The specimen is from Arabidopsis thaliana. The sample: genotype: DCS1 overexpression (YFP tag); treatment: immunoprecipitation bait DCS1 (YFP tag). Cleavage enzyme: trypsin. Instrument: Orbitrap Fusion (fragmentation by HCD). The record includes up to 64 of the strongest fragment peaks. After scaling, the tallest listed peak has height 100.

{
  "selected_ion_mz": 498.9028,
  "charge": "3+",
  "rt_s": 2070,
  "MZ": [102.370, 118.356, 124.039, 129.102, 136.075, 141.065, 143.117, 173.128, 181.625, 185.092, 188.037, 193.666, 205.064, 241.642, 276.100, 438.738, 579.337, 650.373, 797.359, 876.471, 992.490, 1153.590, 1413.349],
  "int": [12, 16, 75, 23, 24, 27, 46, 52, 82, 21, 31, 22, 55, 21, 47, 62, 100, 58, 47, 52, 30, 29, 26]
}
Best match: GM[Oxidation]AVEDPEAPHGLR (90%)
Precursor mass error: -4.5 ppm; Intensity explained: 44%; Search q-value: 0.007; Neutral mass: 1493.687 Da; Order not fixed by the main ion series: G1-M2, V4-D6, P7-E8, H11-R14
Fragment annotation: [(141.07, "b2-CH4SO"), (205.06, "b2"), (241.64, "y4^2+"), (276.10, "b3"), (438.74, "y8^2+"), (579.34, "y5"), (650.37, "y6"), (876.47, "y8")]